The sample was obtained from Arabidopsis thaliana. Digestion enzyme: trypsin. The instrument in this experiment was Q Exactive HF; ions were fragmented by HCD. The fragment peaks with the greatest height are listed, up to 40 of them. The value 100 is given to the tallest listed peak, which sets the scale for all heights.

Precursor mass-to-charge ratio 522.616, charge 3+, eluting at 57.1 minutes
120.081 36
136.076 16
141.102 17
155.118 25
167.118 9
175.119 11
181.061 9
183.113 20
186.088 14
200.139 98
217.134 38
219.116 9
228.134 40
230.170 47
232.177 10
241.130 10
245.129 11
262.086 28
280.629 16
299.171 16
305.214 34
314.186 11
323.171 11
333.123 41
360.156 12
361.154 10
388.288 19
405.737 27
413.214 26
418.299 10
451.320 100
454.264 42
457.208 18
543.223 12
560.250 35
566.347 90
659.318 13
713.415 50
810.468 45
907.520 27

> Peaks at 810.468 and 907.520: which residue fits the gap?
Gap: 97.052 | Match: proline (P) | Residue mass: 97.053

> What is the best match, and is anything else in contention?
NIANM[+15.9949]VPPFDK[+304.2071] (prob. 99%)

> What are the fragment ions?
- y1+, 451.32
- a2+, 200.14
- y2+, 566.35
- y3+, 713.42
- y4+, 810.47
- y5++, 454.26
- int. ANM[+15.9949], 333.12
- b2+, 228.13
- int. PF-CO, 217.13
- imm F, 120.08
- b5+, 560.25
- cleaved tag, 305.21
- int. NM[+15.9949], 262.09
- y4++, 405.74
- y5+, 907.52
- b4+, 413.21
- int. PPFD, 457.21
- b3+, 299.17
- int. AN, 186.09
- b6+, 659.32
- int. PFD, 360.16
- b5-NH3+, 543.22
- int. PF, 245.13
- int. NM[+15.9949]V, 361.15

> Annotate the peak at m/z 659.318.
The peak at m/z 659.318 belongs to b6+, i.e. the first 6 residues (NIANMV), charge 1+.

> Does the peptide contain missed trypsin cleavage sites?
None.

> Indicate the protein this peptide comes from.
Beta carbonic anhydrase 1, chloroplastic (BCA1, P27140), residues 190 to 200; it is shared, with other genes numbering 8.